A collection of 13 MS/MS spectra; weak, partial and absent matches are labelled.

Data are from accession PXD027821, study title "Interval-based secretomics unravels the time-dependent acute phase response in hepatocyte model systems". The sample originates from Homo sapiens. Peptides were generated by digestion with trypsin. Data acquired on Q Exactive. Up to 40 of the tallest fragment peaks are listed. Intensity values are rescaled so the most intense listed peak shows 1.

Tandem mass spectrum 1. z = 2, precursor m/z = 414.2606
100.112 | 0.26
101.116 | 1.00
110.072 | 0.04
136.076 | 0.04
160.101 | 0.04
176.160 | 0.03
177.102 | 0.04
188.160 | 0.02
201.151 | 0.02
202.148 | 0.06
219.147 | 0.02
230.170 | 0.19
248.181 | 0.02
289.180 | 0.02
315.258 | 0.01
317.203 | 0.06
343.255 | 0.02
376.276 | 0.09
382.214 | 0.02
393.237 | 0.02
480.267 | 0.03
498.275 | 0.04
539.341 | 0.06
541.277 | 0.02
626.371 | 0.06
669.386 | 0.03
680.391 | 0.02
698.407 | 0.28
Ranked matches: not identified
Measured neutral mass: 826.507 Da

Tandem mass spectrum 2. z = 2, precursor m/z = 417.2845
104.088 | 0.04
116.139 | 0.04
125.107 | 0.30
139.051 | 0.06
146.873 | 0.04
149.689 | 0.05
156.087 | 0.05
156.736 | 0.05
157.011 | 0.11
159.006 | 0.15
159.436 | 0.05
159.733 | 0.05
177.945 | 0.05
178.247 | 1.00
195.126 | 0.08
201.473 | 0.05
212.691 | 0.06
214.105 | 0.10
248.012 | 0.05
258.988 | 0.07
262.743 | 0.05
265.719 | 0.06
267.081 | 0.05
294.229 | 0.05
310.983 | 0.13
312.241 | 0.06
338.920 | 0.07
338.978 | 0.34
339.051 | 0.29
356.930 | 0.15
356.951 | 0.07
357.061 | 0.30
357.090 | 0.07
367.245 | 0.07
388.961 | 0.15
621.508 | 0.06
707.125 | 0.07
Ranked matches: unidentified
Measured neutral mass: 832.554 Da

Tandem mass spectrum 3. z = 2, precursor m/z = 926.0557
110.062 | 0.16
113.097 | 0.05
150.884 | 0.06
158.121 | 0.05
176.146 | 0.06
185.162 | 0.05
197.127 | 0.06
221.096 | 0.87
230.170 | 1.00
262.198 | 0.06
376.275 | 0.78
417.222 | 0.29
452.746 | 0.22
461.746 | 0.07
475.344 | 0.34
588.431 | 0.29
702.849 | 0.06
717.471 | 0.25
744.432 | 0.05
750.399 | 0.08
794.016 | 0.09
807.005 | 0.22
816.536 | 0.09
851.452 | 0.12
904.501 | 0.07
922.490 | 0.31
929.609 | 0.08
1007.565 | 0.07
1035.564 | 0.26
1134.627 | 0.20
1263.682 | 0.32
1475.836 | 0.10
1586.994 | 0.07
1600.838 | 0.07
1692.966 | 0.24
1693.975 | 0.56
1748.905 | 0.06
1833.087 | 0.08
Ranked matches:
1) [TMT6plex]-GK[Acetyl]SYRATVEIVK[TMT6plex] (prob. 65%)
Measured neutral mass: 1850.097 Da
Ion assignments: 376.28 is y1 | 475.34 is y2 | 588.43 is y3 | 717.47 is y4 | 816.54 is y5 | 1035.56 is b7 | 1134.63 is b8 | 1263.68 is b9 | 1475.84 is b11 | 230.17 is cleaved tag

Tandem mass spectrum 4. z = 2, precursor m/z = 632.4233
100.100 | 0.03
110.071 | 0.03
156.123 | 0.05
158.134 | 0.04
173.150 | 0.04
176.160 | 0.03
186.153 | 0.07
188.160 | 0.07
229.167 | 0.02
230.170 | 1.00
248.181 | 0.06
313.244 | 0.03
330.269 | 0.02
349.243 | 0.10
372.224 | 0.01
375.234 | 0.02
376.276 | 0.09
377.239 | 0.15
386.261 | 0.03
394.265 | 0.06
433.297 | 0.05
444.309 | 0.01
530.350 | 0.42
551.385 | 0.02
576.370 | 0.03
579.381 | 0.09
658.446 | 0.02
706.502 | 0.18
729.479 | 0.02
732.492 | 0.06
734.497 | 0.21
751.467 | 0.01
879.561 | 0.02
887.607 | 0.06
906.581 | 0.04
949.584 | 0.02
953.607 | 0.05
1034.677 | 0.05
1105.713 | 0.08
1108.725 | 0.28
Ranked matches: unknown
Measured neutral mass: 1262.832 Da

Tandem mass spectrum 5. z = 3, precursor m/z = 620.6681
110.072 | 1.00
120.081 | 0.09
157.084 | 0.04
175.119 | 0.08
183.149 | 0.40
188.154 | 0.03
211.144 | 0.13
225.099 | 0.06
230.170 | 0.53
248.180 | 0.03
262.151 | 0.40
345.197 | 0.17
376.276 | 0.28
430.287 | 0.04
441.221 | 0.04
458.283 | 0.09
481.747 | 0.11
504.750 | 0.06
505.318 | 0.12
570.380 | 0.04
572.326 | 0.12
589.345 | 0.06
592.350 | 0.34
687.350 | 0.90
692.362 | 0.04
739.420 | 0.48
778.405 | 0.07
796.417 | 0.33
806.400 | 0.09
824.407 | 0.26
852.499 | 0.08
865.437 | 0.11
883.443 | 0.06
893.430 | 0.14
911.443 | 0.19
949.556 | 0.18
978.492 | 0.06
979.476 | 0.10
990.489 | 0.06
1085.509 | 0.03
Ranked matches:
1) [TMT6plex]-DINDHSPIFSEK[TMT6plex] (prob. 99%)
Formula: C77[13C]8H132N18[15N]2O26 | Precursor error: -0.3 ppm | Cleavages seen: 11 of 11 | Organism: Homo sapiens | Measured neutral mass: 1858.982 Da
Ion assignments: 376.28 is y1 | 505.32 is y2 | 592.35 is y3 | 739.42 is y4 | 852.50 is y5 | 949.56 is y6 | 345.20 is b1 | 458.28 is b2 | 572.33 is b3 | 687.35 is b4 | 824.41 is b5 | 911.44 is b6 | 504.75 is b7++ | 806.40 is b5-H2O | 893.43 is b6-H2O | 990.49 is b7-H2O | 430.29 is a2 | 796.42 is a5 | 883.44 is a6 | 183.15 is PI-CO internal | 211.14 is PI internal | 225.10 is HS internal | 110.07 is H immonium | 120.08 is F immonium | 230.17 is cleaved tag

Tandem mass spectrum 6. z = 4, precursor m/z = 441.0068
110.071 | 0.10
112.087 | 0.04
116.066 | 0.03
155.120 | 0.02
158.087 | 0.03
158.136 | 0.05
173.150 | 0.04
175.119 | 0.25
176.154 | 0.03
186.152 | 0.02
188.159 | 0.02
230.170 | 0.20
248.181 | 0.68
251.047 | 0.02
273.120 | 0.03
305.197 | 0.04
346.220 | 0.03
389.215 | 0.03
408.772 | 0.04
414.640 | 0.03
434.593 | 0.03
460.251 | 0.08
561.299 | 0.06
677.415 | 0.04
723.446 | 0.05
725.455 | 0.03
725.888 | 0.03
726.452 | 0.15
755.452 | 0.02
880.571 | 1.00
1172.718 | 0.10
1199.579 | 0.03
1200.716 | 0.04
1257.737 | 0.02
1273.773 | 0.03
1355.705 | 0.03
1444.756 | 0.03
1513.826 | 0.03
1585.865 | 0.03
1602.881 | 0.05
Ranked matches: unknown
Measured neutral mass: 1759.998 Da

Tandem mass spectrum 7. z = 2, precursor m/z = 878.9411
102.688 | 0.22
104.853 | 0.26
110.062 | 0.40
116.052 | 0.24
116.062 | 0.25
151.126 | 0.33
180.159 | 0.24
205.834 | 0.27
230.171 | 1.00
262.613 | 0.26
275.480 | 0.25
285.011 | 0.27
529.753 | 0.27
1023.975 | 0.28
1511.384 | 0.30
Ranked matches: unknown
Measured neutral mass: 1755.868 Da

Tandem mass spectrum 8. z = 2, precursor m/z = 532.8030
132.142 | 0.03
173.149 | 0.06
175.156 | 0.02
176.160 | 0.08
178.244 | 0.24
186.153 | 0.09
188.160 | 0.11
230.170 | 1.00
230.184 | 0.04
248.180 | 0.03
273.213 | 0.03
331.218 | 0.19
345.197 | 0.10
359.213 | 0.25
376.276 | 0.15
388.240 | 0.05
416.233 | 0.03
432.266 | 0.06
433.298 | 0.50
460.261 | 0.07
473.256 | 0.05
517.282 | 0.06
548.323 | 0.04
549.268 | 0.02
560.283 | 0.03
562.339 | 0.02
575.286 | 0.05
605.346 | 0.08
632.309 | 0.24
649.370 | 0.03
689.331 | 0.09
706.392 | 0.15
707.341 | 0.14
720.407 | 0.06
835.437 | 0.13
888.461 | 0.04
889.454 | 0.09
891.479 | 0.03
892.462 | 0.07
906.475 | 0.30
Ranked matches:
1) [TMT6plex]-EGTLM[Oxidation]IR (prob. 35%)
Measured neutral mass: 1063.591 Da
Ion assignments: 548.32 is y4 | 649.37 is y5 | 706.39 is y6 | 359.21 is b1 | 416.23 is b2 | 517.28 is b3 | 331.22 is a1 | 388.24 is a2 | 230.17 is cleaved tag

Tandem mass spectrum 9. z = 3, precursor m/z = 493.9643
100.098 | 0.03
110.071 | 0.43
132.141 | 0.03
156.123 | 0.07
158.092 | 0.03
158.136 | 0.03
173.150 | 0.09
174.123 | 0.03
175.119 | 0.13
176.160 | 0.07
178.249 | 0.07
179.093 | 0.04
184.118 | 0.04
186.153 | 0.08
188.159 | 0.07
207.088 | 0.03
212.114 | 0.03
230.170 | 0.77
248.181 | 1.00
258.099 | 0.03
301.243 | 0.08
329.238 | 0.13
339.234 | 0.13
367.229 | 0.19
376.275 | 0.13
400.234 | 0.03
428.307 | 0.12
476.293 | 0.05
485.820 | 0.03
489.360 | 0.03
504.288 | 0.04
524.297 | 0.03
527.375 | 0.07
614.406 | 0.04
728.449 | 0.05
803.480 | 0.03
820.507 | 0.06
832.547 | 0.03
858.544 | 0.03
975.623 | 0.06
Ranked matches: unassigned
Measured neutral mass: 1478.871 Da

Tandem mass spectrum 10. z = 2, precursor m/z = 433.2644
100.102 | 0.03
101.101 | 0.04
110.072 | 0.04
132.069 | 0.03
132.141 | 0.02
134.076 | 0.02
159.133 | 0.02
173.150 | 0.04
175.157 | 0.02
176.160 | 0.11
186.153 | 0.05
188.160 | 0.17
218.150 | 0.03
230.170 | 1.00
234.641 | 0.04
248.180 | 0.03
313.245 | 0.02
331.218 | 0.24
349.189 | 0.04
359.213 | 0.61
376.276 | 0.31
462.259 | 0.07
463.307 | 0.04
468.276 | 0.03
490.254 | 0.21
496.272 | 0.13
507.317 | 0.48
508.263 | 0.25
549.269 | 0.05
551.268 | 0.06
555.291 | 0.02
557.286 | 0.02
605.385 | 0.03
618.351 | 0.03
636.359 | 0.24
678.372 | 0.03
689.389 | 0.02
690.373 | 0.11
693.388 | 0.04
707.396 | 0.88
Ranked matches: not identified
Measured neutral mass: 864.514 Da

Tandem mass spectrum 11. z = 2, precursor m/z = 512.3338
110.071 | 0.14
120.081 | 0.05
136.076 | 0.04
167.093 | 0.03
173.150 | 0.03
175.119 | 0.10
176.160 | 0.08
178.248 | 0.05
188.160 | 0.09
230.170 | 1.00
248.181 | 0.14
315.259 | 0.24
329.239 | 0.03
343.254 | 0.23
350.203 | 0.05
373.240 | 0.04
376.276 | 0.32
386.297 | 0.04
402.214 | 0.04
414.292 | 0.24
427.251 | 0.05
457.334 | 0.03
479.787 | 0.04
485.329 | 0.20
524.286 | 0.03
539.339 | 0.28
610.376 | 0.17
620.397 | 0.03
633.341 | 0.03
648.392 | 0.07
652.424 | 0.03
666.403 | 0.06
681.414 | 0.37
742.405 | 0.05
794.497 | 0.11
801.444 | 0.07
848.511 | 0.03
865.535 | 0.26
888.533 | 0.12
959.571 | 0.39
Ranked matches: no peptide assigned
Measured neutral mass: 1022.653 Da

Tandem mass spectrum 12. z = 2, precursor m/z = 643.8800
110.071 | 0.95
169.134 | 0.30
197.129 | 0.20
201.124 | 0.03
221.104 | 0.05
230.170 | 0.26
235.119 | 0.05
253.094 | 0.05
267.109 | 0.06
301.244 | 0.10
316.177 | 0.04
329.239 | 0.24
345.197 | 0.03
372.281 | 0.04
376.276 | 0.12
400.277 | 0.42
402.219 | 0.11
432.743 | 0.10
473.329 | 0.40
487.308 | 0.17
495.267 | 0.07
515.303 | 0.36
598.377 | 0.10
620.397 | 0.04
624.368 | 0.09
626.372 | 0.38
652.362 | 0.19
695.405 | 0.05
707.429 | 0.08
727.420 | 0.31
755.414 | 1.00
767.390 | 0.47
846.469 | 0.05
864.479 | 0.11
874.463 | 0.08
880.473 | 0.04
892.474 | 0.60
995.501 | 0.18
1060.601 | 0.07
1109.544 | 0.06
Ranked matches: no reliable match
Measured neutral mass: 1285.745 Da

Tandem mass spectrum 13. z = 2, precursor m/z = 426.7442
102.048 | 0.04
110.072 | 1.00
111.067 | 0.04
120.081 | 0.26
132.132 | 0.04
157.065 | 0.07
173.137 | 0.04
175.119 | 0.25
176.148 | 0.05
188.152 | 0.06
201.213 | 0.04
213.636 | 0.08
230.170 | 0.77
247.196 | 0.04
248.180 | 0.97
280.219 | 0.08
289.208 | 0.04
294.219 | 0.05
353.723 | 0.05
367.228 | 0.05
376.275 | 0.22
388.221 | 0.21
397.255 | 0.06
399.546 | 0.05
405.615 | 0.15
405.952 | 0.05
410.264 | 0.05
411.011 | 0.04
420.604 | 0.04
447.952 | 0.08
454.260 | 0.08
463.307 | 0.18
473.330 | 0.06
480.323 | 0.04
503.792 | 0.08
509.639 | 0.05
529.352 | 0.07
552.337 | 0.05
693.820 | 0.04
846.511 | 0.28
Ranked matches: unknown
Measured neutral mass: 851.474 Da